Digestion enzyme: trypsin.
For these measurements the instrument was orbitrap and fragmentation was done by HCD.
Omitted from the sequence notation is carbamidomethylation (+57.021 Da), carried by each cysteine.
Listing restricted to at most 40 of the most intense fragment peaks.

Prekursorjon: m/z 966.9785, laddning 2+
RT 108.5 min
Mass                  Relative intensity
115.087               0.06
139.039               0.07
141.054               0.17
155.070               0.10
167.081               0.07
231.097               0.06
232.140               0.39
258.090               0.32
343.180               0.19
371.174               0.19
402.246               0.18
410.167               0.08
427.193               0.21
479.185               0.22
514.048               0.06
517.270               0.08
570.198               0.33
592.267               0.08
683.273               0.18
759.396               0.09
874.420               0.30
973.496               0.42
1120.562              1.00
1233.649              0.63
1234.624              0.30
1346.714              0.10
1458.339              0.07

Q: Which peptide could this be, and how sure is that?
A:
- QNSPCIIFVDEIDAVGR (99%)

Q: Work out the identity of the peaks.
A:
232.140 → y2
402.246 → y4
517.270 → y5
759.396 → y7
874.420 → y8
973.496 → y9
1120.562 → y10
1233.649 → y11
1346.714 → y12
427.193 → b4
410.167 → b4-NH3
570.198 → b5-NH3
683.273 → b6-NH3
258.090 → internal PC
371.174 → internal PCI

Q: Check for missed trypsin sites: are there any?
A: No missed sites.

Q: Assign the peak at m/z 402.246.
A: It is y4 at m/z 402.246: the last 4 residues (AVGR), charge 1+.

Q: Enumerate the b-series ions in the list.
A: b4.